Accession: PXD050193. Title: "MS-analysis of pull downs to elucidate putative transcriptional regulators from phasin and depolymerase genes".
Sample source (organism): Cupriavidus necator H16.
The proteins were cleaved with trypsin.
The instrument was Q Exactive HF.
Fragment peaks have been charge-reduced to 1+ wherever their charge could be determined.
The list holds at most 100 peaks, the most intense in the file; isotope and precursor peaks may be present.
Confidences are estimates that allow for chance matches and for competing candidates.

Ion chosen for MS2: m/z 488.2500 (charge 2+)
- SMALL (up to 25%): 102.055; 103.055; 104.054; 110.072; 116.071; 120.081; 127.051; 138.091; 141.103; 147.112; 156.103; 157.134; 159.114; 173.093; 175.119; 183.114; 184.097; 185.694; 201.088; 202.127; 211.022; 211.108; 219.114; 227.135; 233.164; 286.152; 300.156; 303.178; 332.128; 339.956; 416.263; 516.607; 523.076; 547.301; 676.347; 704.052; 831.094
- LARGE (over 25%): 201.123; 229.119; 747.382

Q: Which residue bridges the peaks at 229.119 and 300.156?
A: Gap 71.037: alanine (A), residue mass 71.037.

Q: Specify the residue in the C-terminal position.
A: Arginine, i.e. R.

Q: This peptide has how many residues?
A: Its length is 8 residues.

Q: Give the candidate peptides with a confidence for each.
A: DLAEMIQR (very strong, 99%)

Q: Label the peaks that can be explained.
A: 102.055 Imm-E, 104.054 Imm-M, 173.093 internal-AE-CO, 175.119 y1, 201.088 internal-AE, 201.123 a2, 202.127 a2 13C, 211.108 b2-H2O, 229.119 b2, 286.152 y2-NH3, 300.156 b3, 303.178 y2, 332.128 internal-AEM, 416.263 y3, 547.301 y4, 676.347 y5, 747.382 y6

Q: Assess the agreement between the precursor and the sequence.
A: With a calculated m/z of 488.2500, the error comes to -0.1 ppm.